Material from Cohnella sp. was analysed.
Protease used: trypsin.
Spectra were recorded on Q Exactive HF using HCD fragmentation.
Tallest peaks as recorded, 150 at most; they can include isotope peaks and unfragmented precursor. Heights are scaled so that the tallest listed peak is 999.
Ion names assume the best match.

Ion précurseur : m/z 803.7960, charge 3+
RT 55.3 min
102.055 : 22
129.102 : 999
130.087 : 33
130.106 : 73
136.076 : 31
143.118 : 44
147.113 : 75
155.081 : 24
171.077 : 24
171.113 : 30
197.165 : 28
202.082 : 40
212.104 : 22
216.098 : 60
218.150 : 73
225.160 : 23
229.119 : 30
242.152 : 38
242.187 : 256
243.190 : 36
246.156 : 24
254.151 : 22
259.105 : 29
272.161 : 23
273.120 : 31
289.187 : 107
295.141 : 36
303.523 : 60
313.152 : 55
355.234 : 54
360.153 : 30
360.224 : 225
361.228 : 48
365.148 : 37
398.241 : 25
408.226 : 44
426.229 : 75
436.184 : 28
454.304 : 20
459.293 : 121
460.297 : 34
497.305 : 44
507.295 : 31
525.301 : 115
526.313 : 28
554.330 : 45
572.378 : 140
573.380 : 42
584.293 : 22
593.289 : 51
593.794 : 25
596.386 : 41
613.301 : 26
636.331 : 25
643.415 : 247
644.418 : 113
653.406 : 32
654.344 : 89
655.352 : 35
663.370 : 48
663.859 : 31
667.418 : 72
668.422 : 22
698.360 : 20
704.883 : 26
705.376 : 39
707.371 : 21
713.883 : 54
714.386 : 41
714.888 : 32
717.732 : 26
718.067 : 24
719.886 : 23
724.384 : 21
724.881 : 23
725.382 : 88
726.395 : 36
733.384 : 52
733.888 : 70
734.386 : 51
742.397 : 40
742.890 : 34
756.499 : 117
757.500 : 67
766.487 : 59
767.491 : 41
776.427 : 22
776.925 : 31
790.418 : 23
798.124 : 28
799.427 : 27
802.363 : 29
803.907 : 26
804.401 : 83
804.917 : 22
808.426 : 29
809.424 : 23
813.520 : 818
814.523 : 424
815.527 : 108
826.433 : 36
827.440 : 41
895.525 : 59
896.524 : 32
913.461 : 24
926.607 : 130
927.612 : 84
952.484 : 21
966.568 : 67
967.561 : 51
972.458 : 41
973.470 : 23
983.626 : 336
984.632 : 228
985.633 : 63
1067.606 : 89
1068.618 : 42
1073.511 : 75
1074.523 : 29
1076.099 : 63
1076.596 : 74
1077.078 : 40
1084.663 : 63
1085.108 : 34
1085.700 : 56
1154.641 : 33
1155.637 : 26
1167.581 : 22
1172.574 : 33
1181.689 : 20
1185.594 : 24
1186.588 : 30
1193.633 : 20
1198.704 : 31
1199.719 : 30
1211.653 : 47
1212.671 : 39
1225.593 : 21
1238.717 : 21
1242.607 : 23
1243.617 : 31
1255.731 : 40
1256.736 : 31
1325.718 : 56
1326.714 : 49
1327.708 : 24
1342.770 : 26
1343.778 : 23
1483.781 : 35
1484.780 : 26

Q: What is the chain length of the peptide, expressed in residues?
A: 26 amino acid residues.

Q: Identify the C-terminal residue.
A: That is lysine (K).

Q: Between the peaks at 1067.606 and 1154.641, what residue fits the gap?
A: Gap 87.035: serine (S), residue mass 87.032.

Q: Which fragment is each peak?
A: 147.113: y(1)+; 218.150: y(2)+; 289.187: y(3)+; 360.224: y(4)+; 459.293: y(5)+; 572.378: y(6)+; 643.415: y(7)+; 756.499: y(8)+; 813.520: y(9)+; 926.607: y(10)+; 983.626: y(11)+; 1084.663: y(12)+; 1198.704: y(13)+; 1255.731: y(14)+; 1342.770: y(15)+; 242.187: b(2)+; 554.330: b(6)+; 667.418: b(7)+; 766.487: b(8)+; 895.525: b(9)+; 966.568: b(10)+; 1067.606: b(11)+; 1154.641: b(12)+; 1211.653: b(13)+; 1325.718: b(14)+; 713.883: b(15)++; 1483.781: b(16)+; 742.397: b(16)++; 827.440: b(18)++; 129.102: y(1)-H2O+; 130.087: y(1)-NH3+; 272.161: y(3)-NH3+; 1181.689: y(13)-NH3+; 1238.717: y(14)-NH3+; 1076.099: y(24)-NH3++; 225.160: b(2)-NH3+; 525.301: b(11)-H2O++; 654.344: b(14)-H2O++; 704.883: b(15)-H2O++; 705.376: b(15)-NH3++; 733.384: b(16)-H2O++; 733.888: b(16)-NH3++; 790.418: b(17)-NH3++; 798.124: parent-NH3+++; 143.118: internal-GI-CO; 155.081: internal-PG; 171.113: internal-GI; 212.104: internal-PGG; 216.098: internal-NT; 229.119: internal-VE; 242.152: internal-GLA; 259.105: internal-SGN; 273.120: internal-GNT; 313.152: internal-PGGT; 355.234: internal-IGLA; 360.153: internal-TSGN; 102.055: Imm-E; 130.106: y(1)-H2O+ 13C; 243.190: b(2)+ 13C; 361.228: y(4)+ 13C; 460.297: y(5)+ 13C; 573.380: y(6)+ 13C; 644.418: y(7)+ 13C; 668.422: b(7)+ 13C; 714.386: b(15)++ 13C; 714.888: b(15)++ 13C2; 734.386: b(16)-NH3++ 13C; 757.500: y(8)+ 13C; 767.491: b(8)+ 13C; 814.523: y(9)+ 13C; 815.527: y(9)+ 13C2; 896.524: b(9)+ 13C; 927.612: y(10)+ 13C; 984.632: y(11)+ 13C; 985.633: y(11)+ 13C2; 1068.618: b(11)+ 13C; 1076.596: y(24)-NH3++ 13C; 1155.637: b(12)+ 13C; 1256.736: y(14)+ 13C; 1326.714: b(14)+ 13C; 1327.708: b(14)+ 13C2; 1343.778: y(15)+ 13C; 1484.780: b(16)+ 13C

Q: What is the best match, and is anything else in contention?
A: LKPGGTIVEATSGNTGIGLALVAAAK, 99%

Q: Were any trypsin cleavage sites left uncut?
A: The peptide contains none.

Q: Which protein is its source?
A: Cysteine synthase (cysK, A0ABT6TR73, Cohnella hashimotonis), residues 62 to 87.

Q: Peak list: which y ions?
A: y1, y2, y3, y4, y5, y6, y7, y8, y9, y10, y11, y12, y13, y14 and y15.

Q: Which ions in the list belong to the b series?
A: b2, b6, b7, b8, b9, b10, b11, b12, b13, b14, b15, b16 and b18.